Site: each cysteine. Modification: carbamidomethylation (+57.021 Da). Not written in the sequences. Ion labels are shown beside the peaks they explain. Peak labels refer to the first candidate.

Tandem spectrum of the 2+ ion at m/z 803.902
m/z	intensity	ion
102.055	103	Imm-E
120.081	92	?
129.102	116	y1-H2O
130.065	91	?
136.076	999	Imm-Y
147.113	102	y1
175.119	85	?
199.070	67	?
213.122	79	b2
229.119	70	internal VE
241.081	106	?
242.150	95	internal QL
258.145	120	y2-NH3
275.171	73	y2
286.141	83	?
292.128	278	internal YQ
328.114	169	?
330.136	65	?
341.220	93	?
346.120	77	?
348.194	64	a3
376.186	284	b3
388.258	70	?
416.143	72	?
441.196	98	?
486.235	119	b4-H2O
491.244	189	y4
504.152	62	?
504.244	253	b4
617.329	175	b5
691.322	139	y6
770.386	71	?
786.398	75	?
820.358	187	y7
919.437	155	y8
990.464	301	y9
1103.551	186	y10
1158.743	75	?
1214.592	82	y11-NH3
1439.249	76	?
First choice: [Formyl]-IAYQLAVEAESEQK (85%)
PTMs: formylation on the N-terminus | Calculated monoisotopic mass: 1605.7886 Da | Matched intensity: 73% | Cleavages seen: 10 of 13

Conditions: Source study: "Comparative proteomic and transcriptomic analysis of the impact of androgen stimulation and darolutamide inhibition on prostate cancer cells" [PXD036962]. Sample from Homo sapiens. Experimental condition: strain: VCaP; material: prostate cancer cell line. Proteolysis was carried out with trypsin. Acquisition: HCD on Q Exactive Plus.